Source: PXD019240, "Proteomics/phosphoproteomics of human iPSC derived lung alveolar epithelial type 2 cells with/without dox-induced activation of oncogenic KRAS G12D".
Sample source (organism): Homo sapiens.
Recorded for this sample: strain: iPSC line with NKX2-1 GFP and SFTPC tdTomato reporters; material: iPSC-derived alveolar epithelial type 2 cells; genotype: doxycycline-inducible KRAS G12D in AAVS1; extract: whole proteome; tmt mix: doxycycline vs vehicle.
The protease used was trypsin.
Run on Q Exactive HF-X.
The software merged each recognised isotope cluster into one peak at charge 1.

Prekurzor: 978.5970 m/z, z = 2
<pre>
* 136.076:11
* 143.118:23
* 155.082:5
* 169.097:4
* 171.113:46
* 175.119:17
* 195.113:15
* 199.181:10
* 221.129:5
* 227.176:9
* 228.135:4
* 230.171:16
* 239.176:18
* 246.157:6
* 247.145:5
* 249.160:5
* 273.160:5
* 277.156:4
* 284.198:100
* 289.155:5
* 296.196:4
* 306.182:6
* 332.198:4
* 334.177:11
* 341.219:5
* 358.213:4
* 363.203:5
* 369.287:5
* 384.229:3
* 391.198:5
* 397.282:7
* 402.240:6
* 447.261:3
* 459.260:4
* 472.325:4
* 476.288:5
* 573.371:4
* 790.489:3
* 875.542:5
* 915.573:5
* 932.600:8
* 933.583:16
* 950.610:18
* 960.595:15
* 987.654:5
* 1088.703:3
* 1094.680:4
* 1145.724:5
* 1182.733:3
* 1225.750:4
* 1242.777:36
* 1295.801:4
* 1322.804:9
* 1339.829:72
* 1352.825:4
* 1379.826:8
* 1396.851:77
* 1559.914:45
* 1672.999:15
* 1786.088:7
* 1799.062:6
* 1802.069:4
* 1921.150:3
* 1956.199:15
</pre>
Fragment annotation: 175.12 (y1 +R); 246.16 (y2 +A); 472.33 (y4 +LI); 573.37 (y5 +T); 987.65 (y7 +GK[TMT6plex]); 1088.70 (y8 +T); 1145.72 (y9 +G); 1242.78 (y10 +P); 1339.83 (y11 +P); 1396.85 (y12 +G); 1559.91 (y13 +Y); 1673.00 (y14 +L); 1786.09 (y15 +L); 171.11 (b2 +GI); 284.20 (b3 +L); 397.28 (b4 +L); 1225.75 (y10-NH3); 1322.80 (y11-NH3); 1379.83 (y12-NH3); 143.12 (a2); 369.29 (a4); 1956.20 (p); 155.08 (internal-GP); 195.11 (internal-PP); 199.18 (internal-IL-CO); 227.18 (internal-IL); 249.16 (internal-LY-CO); 277.16 (internal-LY); 334.18 (internal-LYG); 447.26 (internal-LLYG); 136.08 (immonium Y); 230.17 (tag ion)
Top hit: GILLYGPPGTGK[TMT6plex]TLIAR, 99%
Modified residues: a TMT 6/10/11-plex tag on K12; Monoisotopic mass: 1955.1771 Da; Precursor mass error: +1.2 ppm; Matched intensity: 75%; Protein: Transitional endoplasmic reticulum ATPase (VCP, P55072); Taxon: Homo sapiens; Observed mass: 1955.179 Da